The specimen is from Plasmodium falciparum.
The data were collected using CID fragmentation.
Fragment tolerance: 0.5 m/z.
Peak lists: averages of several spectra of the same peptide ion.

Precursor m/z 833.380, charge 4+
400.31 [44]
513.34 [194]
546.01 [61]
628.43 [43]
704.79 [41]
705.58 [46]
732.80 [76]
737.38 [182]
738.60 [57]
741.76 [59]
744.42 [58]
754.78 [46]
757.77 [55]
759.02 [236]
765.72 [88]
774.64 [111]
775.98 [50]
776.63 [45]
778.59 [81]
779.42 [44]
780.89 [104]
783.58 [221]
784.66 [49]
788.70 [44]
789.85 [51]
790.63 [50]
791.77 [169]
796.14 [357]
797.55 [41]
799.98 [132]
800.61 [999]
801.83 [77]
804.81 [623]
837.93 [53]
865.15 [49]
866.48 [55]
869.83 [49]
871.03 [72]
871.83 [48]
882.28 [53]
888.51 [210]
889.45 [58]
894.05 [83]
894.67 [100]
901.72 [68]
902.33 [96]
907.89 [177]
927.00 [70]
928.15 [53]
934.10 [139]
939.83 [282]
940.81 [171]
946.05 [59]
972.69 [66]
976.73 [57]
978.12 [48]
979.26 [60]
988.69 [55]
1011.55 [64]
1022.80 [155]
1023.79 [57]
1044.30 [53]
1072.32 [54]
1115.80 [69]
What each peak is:
400.31: y4
513.34: y5
628.43: y6
1022.80: y18++
Proposed peptide: NS[Phospho]SQHSVGSHSVSSQEHKKEHSTHDLPAGR - 20%; else NSS[Phospho]QHSVGSHSVSSQEHKKEHSTHDLPAGR - 20%; else NSSQHS[Phospho]VGSHSVSSQEHKKEHSTHDLPAGR - 20%; else NSSQHSVGS[Phospho]HSVSSQEHKKEHSTHDLPAGR - 15%; else other - 25%
The doubt is over which residue is modified.